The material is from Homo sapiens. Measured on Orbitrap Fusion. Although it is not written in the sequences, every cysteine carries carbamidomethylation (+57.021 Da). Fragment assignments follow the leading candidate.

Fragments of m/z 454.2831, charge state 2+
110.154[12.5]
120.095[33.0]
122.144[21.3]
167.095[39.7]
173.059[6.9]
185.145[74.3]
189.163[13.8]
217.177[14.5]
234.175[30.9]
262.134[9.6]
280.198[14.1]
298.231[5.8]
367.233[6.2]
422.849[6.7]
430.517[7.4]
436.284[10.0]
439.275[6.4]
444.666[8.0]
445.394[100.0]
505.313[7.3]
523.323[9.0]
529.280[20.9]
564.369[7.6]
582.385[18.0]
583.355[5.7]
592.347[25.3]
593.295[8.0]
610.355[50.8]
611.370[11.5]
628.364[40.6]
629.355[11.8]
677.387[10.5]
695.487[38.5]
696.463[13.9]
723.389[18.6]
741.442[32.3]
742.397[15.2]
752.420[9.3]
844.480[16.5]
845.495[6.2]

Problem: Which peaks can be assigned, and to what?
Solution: y(5) (529.280), y(6) (628.364), y(7) (741.442), b(2) (280.198), b(4) (436.284), b(5) (523.323), b(6) (610.355), y(3)-H2O (367.233), b(5)-H2O (505.313), b(6)-H2O (592.347)

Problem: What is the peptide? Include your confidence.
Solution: R(+10)LVGSSLR(+10) - 0.99